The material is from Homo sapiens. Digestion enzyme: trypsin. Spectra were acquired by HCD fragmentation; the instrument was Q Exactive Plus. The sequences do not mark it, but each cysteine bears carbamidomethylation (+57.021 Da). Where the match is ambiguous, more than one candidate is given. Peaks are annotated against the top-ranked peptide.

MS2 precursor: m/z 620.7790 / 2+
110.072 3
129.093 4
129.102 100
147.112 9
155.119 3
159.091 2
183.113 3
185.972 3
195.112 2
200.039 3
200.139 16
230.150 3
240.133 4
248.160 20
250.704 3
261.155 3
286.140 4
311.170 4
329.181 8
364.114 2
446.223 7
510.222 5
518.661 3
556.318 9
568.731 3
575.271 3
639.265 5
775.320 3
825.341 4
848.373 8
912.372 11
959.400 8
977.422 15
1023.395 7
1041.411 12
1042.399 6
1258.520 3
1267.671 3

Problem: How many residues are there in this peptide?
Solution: 10 residues in total.

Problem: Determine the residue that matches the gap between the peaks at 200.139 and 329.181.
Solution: Measured gap 129.042 versus residue mass 129.043: a match to glutamate (E).

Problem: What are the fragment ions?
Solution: 147.11 is y1; 248.16 is y2; 510.22 is y4; 639.27 is y5; 825.34 is y6; 912.37 is y7; 1041.41 is y8; 200.14 is b2; 329.18 is b3; 129.10 is y1-H2O; 230.15 is y2-H2O; 446.22 is y4-CH4SO; 848.37 is y7-CH4SO; 977.42 is y8-CH4SO; 183.11 is b2-NH3; 311.17 is b3-H2O; 364.11 is int M[+15.9949]DT; 159.09 is immonium W

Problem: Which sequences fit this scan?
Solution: AKESWEM[+15.9949]DTK 99%

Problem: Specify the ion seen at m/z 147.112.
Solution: The ion y1 accounts for m/z 147.112: the last residue (K), charge 1+.

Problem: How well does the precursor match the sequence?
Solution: We calculate m/z 620.7794, so the error is -0.6 ppm.

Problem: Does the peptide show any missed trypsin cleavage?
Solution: missed=1; after K2.

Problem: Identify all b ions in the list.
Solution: b2 and b3.